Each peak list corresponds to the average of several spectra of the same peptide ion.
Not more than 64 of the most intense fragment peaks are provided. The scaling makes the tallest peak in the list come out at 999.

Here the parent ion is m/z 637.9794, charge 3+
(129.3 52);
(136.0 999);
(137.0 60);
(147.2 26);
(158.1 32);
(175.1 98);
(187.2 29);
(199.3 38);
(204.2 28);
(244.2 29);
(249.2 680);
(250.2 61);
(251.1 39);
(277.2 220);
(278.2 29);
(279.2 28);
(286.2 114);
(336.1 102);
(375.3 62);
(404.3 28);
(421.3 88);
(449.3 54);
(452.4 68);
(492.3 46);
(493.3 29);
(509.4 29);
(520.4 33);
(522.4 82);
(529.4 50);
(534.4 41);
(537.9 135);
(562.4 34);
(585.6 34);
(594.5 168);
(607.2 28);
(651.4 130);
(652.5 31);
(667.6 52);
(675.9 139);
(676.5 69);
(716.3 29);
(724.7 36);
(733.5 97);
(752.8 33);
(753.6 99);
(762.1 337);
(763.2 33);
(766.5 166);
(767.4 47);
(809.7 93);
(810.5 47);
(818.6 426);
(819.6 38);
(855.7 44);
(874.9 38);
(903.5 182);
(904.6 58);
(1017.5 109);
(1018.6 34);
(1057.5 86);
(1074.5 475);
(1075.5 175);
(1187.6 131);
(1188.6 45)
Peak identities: 136.0 imm. Y | 158.1 y1-NH3 | 175.1 y1 | 249.2 a2 | 277.2 b2 | 375.3 y3 | 452.4 y7++ | 509.4 y8++ | 522.4 y4 | 534.4 a5 | 537.9 y9++ | 562.4 b5 | 594.5 y10++ | 651.4 y5 | 652.5 y5 isotope | 675.9 y11++ | 733.5 y12++ | 762.1 y13++ | 766.5 y6 | 767.4 y6 isotope | 818.6 y14++ | 903.5 y7 | 904.6 y7 isotope | 1017.5 y8 | 1018.6 y8 isotope | 1057.5 y9-NH3 | 1074.5 y9 | 1075.5 y9 isotope | 1187.6 y10 | 1188.6 y10 isotope
Putative peptide: YLLGDYLGNHDEFSIR
Reliability: very strong, 99%
Also possible: none
Modified residues: none | Matched intensity: 76% | Cleavages seen: 13 of 15

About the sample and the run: Source organism: Zea mays. Method used for fragmentation: HCD. Fragments were measured at unit resolution, so match them within 0.5 m/z.